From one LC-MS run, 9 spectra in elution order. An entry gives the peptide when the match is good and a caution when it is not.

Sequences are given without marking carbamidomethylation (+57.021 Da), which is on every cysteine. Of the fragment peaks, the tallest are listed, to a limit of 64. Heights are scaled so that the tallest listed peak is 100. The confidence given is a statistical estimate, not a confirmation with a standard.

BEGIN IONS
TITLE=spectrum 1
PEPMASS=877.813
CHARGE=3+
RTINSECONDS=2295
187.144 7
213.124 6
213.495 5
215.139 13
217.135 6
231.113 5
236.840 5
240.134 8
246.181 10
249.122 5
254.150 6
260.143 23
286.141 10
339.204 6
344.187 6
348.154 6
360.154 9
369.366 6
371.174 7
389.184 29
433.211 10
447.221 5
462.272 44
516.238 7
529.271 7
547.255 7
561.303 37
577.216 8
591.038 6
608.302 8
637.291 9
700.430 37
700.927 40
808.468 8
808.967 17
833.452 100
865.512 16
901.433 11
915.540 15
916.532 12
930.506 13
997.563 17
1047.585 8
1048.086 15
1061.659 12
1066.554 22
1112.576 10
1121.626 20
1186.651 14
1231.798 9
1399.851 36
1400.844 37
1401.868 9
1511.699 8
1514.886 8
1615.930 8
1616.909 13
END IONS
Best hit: MKEFTYTITDPAGIHARPAGILVK isolated at M+2 90%
Annotated peaks: y2 at 246.181, y10 at 1061.659, y14 at 1399.851, y14++ at 700.430, y15 at 1514.886, y16 at 1615.930, y16++ at 808.468, y18++ at 915.540, y20++ at 1047.585, b2 at 260.143, b3 at 389.184, b3-H2O at 371.174, internal PAGI at 339.204, y14++ M+1 at 700.927, y16++ M+1 at 808.967, y20++ M+1 at 1048.086, y14 M+1 at 1400.844

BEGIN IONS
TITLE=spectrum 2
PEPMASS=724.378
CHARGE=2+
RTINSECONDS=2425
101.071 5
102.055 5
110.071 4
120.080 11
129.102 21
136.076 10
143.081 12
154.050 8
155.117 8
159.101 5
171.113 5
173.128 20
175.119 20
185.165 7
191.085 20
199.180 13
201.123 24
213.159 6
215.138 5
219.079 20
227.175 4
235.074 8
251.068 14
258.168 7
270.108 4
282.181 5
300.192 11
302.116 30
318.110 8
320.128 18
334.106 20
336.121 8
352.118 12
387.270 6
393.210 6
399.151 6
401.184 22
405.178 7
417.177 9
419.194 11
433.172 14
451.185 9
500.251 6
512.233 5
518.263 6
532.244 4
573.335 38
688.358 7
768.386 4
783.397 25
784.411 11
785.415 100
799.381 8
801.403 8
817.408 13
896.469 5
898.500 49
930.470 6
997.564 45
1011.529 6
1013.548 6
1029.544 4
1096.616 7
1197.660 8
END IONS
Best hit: SM[Dioxidation]TVVLPDGEIVR 85%
Annotated peaks: y1 at 175.119, y3 at 387.270, y5 at 573.335, y6 at 688.358, y7 at 785.415, y7++ at 393.210, y8 at 898.500, y9 at 997.564, y10 at 1096.616, y11 at 1197.660, b2 at 251.068, b3 at 352.118, b4 at 451.185, y7-NH3 at 768.386, b3-H2O at 334.106, b4-H2O at 433.172, b5-H2O at 532.244, internal TV-CO at 173.128, internal VL-CO at 185.165, internal TV at 201.123, internal VL at 213.159, internal PDG at 270.108, internal TVV-H2O at 282.181, internal TVV at 300.192, internal PDGE at 399.151, internal PDGEI at 512.233, imm. E at 102.055

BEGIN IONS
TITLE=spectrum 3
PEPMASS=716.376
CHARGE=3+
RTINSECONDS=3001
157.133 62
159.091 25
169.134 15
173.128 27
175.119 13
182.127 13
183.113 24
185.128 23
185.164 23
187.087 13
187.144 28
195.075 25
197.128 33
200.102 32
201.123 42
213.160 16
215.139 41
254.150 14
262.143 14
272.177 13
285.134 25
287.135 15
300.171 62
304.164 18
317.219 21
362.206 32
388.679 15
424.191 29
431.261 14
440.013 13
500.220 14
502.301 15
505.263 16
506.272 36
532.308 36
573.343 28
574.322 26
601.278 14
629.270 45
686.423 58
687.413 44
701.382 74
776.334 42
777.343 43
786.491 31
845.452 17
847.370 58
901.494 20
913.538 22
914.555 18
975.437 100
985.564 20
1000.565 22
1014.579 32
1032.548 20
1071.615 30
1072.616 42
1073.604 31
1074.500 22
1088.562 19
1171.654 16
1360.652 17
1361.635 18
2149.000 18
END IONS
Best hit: HFSQEFAQVSAQVLAANGIK isolated at M+2 95%; HFSQEFAQVSAQ[Deamidated]VLAANGIK isolated at M+1 5%
Annotated peaks (best match): y3 at 317.219, y4 at 431.261, y5 at 502.301, y6 at 573.343, y7 at 686.423, y9 at 913.538, y11 at 1071.615, b2 at 285.134, b4 at 500.220, b5 at 629.270, b6 at 776.334, b6++ at 388.679, b7 at 847.370, b7++ at 424.191, b8 at 975.437, b9 at 1074.500, b12 at 1360.652, internal SAQ at 287.135, b6 M+1 at 777.343, y11 M+1 at 1072.616

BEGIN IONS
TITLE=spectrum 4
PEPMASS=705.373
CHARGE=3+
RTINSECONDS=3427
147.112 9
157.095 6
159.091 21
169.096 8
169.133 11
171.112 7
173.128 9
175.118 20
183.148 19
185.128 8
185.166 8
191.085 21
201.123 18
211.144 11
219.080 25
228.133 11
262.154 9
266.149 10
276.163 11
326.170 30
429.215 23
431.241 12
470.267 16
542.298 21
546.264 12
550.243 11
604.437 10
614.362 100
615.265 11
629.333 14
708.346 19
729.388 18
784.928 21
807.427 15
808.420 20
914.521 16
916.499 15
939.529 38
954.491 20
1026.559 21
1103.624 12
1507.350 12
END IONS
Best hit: SMLDVPPAYLSPLDPQTLR isolated at M+1 90%
Annotated peaks: y1 at 175.118, y5 at 614.362, y6 at 729.388, y8 at 939.529, y8++ at 470.267, y9 at 1026.559, b2 at 219.080, b5 at 546.264, a2 at 191.085, internal PPA at 266.149, internal PLD at 326.170, internal PPAY at 429.215, internal PPAYL at 542.298, internal PPAYLS at 629.333

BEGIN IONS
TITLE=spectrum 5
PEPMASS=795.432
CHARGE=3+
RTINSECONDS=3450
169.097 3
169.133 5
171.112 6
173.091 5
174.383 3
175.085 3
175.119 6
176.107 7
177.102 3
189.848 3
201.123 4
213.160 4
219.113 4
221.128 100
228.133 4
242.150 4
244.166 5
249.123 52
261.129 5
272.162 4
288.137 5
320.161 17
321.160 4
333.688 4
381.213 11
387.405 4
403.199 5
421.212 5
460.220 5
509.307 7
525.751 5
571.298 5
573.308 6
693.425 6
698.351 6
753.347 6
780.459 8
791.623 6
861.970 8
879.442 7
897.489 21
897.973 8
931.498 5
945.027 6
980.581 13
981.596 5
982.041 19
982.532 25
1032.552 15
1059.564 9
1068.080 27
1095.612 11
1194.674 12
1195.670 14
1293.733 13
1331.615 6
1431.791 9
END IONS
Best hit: TFATGIAGFSHVVDSLSAIKYAK isolated at M+1 99%
Annotated peaks: y3 at 381.213, y4 at 509.307, y6 at 693.425, y7 at 780.459, y9 at 980.581, y10 at 1095.612, y11 at 1194.674, y12 at 1293.733, y19++ at 982.041, y20++ at 1032.552, y21++ at 1068.080, b2 at 249.123, b3 at 320.161, b4 at 421.212, y2-NH3 at 201.123, y18-NH3++ at 945.027, y21-NH3++ at 1059.564, b4-H2O at 403.199, b5-H2O at 460.220, b6-H2O at 573.308, a2 at 221.128, internal GI at 171.112, internal AT at 173.091, internal FA at 219.113, internal GIA at 242.150, internal TGI at 272.162, y11 M+1 at 1195.670

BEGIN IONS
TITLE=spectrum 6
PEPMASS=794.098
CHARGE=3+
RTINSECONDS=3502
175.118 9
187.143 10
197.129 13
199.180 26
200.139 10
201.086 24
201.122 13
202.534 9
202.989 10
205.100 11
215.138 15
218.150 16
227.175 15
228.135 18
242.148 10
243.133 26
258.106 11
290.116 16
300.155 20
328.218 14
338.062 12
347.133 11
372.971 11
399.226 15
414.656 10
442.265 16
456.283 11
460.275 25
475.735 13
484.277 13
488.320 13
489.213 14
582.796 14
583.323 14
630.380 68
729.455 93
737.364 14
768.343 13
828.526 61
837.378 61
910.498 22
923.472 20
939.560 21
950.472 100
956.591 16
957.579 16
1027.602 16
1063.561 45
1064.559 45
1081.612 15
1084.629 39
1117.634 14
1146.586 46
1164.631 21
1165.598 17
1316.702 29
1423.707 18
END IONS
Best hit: AELSNHANIITMGAQVVGIELAK isolated at M+1 99%
Annotated peaks: y2 at 218.150, y4 at 460.275, y6 at 630.380, y7 at 729.455, y8 at 828.526, y9 at 956.591, y10 at 1027.602, y11 at 1084.629, y13 at 1316.702, b2 at 201.086, b8 at 837.378, b9 at 950.472, b9++ at 475.735, b10 at 1063.561, b11++ at 582.796, b14 at 1423.707, y2-H2O at 200.139, y2-NH3 at 201.122, y4-H2O at 442.265, y9-NH3 at 939.560, b11-H2O at 1146.586, internal IT-CO at 187.143, internal IT-H2O at 197.129, internal II-CO at 199.180, internal IT at 215.138, internal II at 227.175, internal NI at 228.135, internal EL at 243.133, internal TMG at 290.116, internal GIE at 300.155, b10 M+1 at 1064.559

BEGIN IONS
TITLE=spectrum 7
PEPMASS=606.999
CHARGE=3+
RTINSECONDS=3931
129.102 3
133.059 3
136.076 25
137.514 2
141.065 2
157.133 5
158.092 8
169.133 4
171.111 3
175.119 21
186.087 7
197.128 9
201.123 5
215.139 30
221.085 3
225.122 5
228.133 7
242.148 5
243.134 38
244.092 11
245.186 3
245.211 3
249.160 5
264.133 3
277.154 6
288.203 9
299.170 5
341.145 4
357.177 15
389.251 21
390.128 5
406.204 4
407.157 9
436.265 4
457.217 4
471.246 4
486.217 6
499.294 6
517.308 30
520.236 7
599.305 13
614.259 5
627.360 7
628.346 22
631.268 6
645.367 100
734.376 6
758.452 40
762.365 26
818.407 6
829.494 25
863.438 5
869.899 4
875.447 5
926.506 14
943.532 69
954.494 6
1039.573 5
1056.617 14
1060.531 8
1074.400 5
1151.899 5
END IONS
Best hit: LELDQYINALQQTLR isolated at M+1 99%
Annotated peaks: y1 at 175.119, y2 at 288.203, y3 at 389.251, y4 at 517.308, y5 at 645.367, y6 at 758.452, y7 at 829.494, y8 at 943.532, y9 at 1056.617, b2 at 243.134, b4 at 471.246, b5 at 599.305, b6 at 762.365, b7 at 875.447, b9 at 1060.531, y1-NH3 at 158.092, y4-H2O at 499.294, y5-H2O at 627.360, y5-NH3 at 628.346, y8-NH3 at 926.506, b2-H2O at 225.122, a2 at 215.139, a6 at 734.376, internal NA at 186.087, internal IN at 228.133, internal LQ at 242.148, internal DQ at 244.092, internal YI-CO at 249.160, internal YI at 277.154, internal INA at 299.170, internal LDQ at 357.177, internal DQY at 407.157, internal ELDQ at 486.217, imm. Y at 136.076

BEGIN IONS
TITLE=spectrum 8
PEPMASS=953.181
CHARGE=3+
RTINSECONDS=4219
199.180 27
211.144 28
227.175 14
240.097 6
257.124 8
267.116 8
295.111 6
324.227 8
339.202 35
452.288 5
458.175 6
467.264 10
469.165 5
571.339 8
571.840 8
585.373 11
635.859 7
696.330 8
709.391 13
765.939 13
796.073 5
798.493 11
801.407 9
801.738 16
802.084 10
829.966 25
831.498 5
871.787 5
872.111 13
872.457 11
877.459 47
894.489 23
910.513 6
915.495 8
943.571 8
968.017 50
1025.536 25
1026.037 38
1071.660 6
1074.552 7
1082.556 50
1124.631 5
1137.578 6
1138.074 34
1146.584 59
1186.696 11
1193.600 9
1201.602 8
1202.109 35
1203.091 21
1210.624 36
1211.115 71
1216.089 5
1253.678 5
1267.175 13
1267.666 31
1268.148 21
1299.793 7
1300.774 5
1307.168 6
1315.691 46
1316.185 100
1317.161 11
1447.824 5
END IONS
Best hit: ILPLQQNDFEQLFETLEGRPVTIR isolated at M+1 98%
Annotated peaks: y5 at 585.373, y7 at 798.493, y10++ at 571.339, y11++ at 635.859, y12++ at 709.391, y13++ at 765.939, y14++ at 829.966, y15++ at 894.489, y16++ at 968.017, y17++ at 1025.536, y18++ at 1082.556, y19++ at 1146.584, y20++ at 1210.624, y21++ at 1267.175, y22++ at 1315.691, y22+++ at 877.459, b2 at 227.175, b3 at 324.227, y8-NH3 at 910.513, y10-NH3 at 1124.631, y11-NH3 at 1253.678, y19-H2O++ at 1137.578, y19-NH3++ at 1138.074, y20-H2O++ at 1201.602, y20-NH3++ at 1202.109, y22-NH3++ at 1307.168, a2 at 199.180, internal LP at 211.144, internal QQ at 257.124, internal PLQ at 339.202, internal LPLQ at 452.288, internal PLQQ at 467.264, internal PLQQND at 696.330, y10++ M+1 at 571.840, y17++ M+1 at 1026.037, y21++ M+1 at 1267.666, y22++ M+1 at 1316.185

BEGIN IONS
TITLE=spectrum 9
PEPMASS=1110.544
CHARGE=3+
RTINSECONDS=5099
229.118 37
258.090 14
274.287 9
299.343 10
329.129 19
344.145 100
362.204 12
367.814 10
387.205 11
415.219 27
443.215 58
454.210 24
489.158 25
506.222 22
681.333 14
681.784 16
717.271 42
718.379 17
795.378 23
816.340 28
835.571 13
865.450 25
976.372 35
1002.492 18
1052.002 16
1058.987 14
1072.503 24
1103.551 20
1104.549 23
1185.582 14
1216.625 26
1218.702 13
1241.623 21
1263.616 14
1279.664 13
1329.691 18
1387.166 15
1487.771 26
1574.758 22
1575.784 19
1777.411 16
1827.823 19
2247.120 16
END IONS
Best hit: DIDVIFTAVNHYIHDYGLGIFENNICFK isolated at M+2 50%; DIDVIFTAVN[Deamidated]HYIHDYGLGIFENNICFK isolated at M+1 40%
Annotated peaks (best match): y3 at 454.210, y5 at 681.333, y6 at 795.378, y13 at 1574.758, y17++ at 1052.002, b2 at 229.118, b3 at 344.145, b4 at 443.215, a4 at 415.219, internal IFT at 362.204

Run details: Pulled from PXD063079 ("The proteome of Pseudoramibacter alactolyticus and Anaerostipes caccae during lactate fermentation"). Organisms in this study: Anaerostipes caccae and Pseudoramibacter alactolyticus. Proteomics of the chain-elongating bacteria Pseudoramibacter alactolyticus and Anaerostipes caccae grown on lactate with added acetate. For P. alactolyticus, the effect of leaving out acetate on the soluble proteome was also tested by comparing cultures grown on lactate with and without acetate. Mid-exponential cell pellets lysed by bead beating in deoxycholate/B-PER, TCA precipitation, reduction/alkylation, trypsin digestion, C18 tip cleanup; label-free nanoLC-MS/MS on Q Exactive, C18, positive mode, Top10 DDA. Sample details: material: cells; time: mid-exponential phase. Digestion: trypsin. The instrument in this experiment was Q Exactive; ions were fragmented by HCD.